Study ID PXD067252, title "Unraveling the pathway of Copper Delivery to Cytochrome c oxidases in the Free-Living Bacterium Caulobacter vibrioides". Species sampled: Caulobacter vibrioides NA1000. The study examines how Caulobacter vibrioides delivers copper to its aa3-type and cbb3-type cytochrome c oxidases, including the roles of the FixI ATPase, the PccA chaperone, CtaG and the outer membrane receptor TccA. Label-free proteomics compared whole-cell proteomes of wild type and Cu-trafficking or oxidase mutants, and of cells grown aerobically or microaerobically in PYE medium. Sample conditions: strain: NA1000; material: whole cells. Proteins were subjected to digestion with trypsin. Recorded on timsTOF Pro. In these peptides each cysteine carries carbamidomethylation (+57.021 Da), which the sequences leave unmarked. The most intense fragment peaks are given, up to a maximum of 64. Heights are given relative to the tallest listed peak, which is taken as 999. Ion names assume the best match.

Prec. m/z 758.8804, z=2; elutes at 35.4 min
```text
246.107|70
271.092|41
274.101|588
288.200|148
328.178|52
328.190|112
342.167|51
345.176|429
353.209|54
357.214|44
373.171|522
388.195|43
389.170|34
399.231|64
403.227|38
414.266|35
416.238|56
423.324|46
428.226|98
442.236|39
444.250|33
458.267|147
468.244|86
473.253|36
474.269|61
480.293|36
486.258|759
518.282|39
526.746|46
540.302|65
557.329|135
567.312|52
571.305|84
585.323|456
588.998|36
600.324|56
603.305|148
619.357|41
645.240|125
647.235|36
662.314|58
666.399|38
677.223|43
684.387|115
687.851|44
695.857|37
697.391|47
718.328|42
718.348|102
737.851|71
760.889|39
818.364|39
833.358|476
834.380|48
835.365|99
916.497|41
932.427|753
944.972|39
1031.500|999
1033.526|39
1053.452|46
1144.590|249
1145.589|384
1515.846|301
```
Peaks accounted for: 288.20 = y2 +IR, 403.23 = y3 +D, 474.27 = y4 +A, 603.31 = y5 +E, 718.33 = y6 +D, 833.36 = y7 +D, 932.43 = y8 +V, 1031.50 = y9 +V, 1144.59 = y10 +L, 274.10 = b3 +SAD, 373.17 = b4 +V, 486.26 = b5 +L, 585.32 = b6 +V, 684.39 = b7 +V, 468.24 = b5-18, 567.31 = b6-18, 246.11 = a3, 345.18 = a4, 557.33 = a6
Best candidate: SADVLVVDDEADIR
Estimated probability: 0.99
Chemical formula: C63H105N17O26
Monoisotopic mass: 1515.7417 Da
Mass error: +3.0 ppm
Cleavages seen: 10 of 13
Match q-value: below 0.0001
Source protein: Nitrogen assimilation regulatory protein ntrX (ntrX, A0A0H3C963)
Protein positions: 2-15
Species: Caulobacter vibrioides
Precursor neutral mass: 1515.746 Da
Order not fixed by the main ion series: S1-D3, I13-R14